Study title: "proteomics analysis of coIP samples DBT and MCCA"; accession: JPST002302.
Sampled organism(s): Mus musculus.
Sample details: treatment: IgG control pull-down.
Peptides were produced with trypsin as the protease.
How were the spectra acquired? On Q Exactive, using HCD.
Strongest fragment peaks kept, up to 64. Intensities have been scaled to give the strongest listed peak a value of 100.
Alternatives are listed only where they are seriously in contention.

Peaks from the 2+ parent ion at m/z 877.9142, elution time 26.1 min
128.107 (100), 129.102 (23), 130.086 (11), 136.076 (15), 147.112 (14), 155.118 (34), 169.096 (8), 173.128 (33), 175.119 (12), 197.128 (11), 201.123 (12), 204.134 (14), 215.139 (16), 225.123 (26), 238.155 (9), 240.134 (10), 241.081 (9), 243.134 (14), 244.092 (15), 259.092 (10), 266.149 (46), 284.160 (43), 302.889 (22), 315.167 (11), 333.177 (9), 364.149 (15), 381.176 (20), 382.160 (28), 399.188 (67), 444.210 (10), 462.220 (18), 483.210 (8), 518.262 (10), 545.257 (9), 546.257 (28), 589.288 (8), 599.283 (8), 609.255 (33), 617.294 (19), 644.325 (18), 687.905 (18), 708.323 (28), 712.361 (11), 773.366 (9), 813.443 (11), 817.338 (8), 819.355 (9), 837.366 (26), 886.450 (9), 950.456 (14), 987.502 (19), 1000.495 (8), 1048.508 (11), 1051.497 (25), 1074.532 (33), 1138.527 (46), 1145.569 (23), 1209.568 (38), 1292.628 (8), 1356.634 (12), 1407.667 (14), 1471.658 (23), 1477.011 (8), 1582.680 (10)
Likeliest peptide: [Acetyl]-LQDFASTIEVM[Oxidation]EEGK
Probability correct: 80%
Measured neutral mass: 1753.814 Da
Assigned peaks: [(128.107, "a1"), (399.188, "b3"), (266.149, "b2-H2O"), (1138.527, "y10"), (284.160, "b2"), (1209.568, "y11"), (609.255, "y5"), (1074.532, "y10-CH4SO"), (708.323, "y6"), (382.160, "b3-NH3"), (546.257, "b4"), (837.366, "y7"), (225.123, "int. IE-H2O"), (1051.497, "y9"), (129.102, "y1-H2O"), (1471.658, "y13"), (1145.569, "y11-CH4SO"), (381.176, "b3-H2O"), (617.294, "b5"), (987.502, "y9-CH4SO"), (644.325, "y6-CH4SO"), (462.220, "y4"), (215.139, "int. TI"), (244.092, "int. QD"), (243.134, "int. IE"), (147.112, "y1"), (950.456, "y8"), (1407.667, "y13-CH4SO"), (204.134, "y2"), (1356.634, "y12"), (197.128, "int. TI-H2O"), (130.086, "y1-NH3"), (315.167, "y3-H2O"), (259.092, "int. EE"), (1582.680, "y14-NH3"), (444.210, "y4-H2O"), (518.262, "a4"), (773.366, "y7-CH4SO"), (819.355, "y7-H2O"), (886.450, "y8-CH4SO"), (333.177, "y3"), (241.081, "int. EE-H2O"), (545.257, "y5-CH4SO"), (1292.628, "y12-CH4SO"), (599.283, "b5-H2O")]